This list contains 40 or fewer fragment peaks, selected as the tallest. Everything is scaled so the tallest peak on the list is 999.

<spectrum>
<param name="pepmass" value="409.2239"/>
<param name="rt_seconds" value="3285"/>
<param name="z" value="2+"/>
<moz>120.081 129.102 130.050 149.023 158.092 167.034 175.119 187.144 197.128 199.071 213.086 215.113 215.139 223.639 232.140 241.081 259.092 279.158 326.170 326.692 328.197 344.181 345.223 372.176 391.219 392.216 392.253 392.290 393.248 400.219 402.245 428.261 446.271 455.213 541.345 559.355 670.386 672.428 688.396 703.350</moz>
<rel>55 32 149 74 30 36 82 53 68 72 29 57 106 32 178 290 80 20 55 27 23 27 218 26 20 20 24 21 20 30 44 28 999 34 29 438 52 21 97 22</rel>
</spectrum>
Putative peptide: (ac)-SEITLGR
Confidence: very high
Calculated mass: 816.4341 Da
Mass error: -1.1 ppm
Share of listed intensity explained: 84%
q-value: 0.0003
Fragment matches: 175.119 -> y1 | 232.140 -> y2 | 345.223 -> y3 | 446.271 -> y4 | 223.639 -> y4 2+ | 559.355 -> y5 | 688.396 -> y6 | 130.050 -> b1 | 259.092 -> b2 | 372.176 -> b3 | 158.092 -> y1-NH3 | 215.113 -> y2-NH3 | 328.197 -> y3-NH3 | 428.261 -> y4-H2O | 541.345 -> y5-H2O | 670.386 -> y6-H2O | 241.081 -> b2-H2O | 455.213 -> b4-H2O | 344.181 -> a3 | 400.219 -> precursor-H2O 2+ | 187.144 -> internal IT-CO | 197.128 -> internal IT-H2O | 215.139 -> internal IT

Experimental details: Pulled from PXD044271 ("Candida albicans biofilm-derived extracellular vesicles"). Source species: Candida albicans. Conditions of this sample: strain: SC5314; material: biofilm-derived extracellular vesicles; medium: RPMI 1640 with HEPES; time: 48 h biofilm growth. Protein digestion was performed with trypsin. Acquired on Q Exactive HF.